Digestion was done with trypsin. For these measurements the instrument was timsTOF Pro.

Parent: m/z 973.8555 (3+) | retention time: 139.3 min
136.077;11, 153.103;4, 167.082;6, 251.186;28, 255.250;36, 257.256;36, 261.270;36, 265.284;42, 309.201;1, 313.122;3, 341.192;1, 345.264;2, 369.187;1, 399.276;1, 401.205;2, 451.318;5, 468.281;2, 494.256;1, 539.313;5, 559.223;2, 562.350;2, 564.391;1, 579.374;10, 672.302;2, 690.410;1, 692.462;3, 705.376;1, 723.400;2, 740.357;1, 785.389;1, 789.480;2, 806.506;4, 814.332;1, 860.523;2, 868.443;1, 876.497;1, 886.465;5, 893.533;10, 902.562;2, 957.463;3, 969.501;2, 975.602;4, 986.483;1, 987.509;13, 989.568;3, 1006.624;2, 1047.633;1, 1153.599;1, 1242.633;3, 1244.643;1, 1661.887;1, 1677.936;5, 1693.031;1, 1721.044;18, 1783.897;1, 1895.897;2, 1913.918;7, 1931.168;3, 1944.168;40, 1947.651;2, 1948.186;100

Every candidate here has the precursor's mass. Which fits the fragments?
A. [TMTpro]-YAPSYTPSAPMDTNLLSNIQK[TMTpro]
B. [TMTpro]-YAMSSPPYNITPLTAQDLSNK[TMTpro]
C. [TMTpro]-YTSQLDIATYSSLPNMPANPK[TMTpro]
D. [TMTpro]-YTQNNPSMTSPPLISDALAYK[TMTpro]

Answer: A

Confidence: 0.99
Ions assigned:
ion	m/z
b(6)	987.509
immonium Y	136.077
y(5)	893.533
y(2)	579.374
b(15)	1913.918
y(12)	1677.936
b(2)	539.313
b(5)	886.465
y(1)	451.318
y(4)	806.506
y(3)	692.462
b(9)	1242.633
b(4)	723.400
b(6)-H2O	969.501
y(6)	1006.624
internal PMDTNL	672.302
b(15)-H2O	1895.897
b(1)	468.281
y(4)-NH3	789.480
y(2)-NH3	562.350
b(8)-H2O	1153.599
y(5)-NH3	876.497
b(5)-H2O	868.443
b(4)-H2O	705.376